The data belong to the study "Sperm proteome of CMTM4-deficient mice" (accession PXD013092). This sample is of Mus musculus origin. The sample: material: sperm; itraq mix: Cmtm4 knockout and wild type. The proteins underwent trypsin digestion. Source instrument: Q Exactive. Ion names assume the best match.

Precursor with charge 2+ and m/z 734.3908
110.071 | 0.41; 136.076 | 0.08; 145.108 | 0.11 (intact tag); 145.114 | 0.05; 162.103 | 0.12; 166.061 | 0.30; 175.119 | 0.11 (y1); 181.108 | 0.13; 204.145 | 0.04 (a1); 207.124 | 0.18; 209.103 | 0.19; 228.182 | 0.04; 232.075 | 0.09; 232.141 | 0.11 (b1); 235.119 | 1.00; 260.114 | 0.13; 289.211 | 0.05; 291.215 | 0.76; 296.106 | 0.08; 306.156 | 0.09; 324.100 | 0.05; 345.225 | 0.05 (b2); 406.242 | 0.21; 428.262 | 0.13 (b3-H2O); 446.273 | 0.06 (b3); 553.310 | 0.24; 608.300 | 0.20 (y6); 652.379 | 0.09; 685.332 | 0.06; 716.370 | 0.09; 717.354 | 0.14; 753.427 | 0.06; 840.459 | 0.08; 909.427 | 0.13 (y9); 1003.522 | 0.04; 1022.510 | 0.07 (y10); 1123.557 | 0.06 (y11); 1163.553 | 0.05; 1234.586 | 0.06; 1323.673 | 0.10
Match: [+144.1021]-SLTISVDSASTSR (prob. 0.99)
Mods: an iTRAQ 4-plex tag on the N-terminus | Monoisotopic mass: 1466.7698 Da | Precursor error: -1.9 ppm | Cleavages seen: 6 of 12 | Protein: Unconventional myosin-VIIb (Myo7b, Q99MZ6) | Measured neutral mass: 1466.767 Da | Residues whose order the peaks leave open: S5-D7, S8-S12